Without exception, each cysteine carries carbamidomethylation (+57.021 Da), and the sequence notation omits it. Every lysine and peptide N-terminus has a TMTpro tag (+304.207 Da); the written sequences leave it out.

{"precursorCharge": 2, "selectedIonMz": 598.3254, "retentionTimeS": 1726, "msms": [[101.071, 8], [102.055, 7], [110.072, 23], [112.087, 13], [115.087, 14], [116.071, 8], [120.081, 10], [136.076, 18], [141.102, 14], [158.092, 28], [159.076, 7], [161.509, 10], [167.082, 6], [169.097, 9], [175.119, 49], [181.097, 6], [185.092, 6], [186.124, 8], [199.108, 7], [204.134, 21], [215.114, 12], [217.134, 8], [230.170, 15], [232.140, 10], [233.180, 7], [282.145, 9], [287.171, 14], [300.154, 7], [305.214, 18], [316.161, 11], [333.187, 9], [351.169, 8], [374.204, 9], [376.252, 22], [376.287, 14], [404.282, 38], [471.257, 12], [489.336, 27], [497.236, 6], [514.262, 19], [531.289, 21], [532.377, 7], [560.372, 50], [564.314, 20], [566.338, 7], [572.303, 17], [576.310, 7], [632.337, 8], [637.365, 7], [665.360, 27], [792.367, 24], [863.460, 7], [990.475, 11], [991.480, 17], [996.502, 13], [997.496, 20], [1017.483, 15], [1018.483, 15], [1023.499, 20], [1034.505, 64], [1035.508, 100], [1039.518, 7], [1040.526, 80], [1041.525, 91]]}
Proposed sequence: VCTPTTGR
How sure: 0.99
Modifications: only the fixed ones | Explained intensity: 29% | Cleavages seen: 6 of 7 | Neutral mass: 1194.636 Da | Stretches of unproven order: P4-T5
Peak annotations:
112.087: imm. R-NH3
158.092: y1-NH3
175.119: y1
215.114: y2-NH3
232.140: y2
282.145: int. TPT-H2O
300.154: int. TPT
305.214: whole tag
316.161: y3-NH3
333.187: y3
376.287: a1
404.282: b1
514.262: y5-NH3
531.289: y5
564.314: b2
632.337: y6
637.365: a3
665.360: b3
792.367: y7
863.460: b5

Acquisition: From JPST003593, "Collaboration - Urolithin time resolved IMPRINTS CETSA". Sample from Homo sapiens. Experimental condition: strain: HEK293; material: cells; fraction: 8. Digest: trypsin. Instrument: Q Exactive (fragmentation by HCD).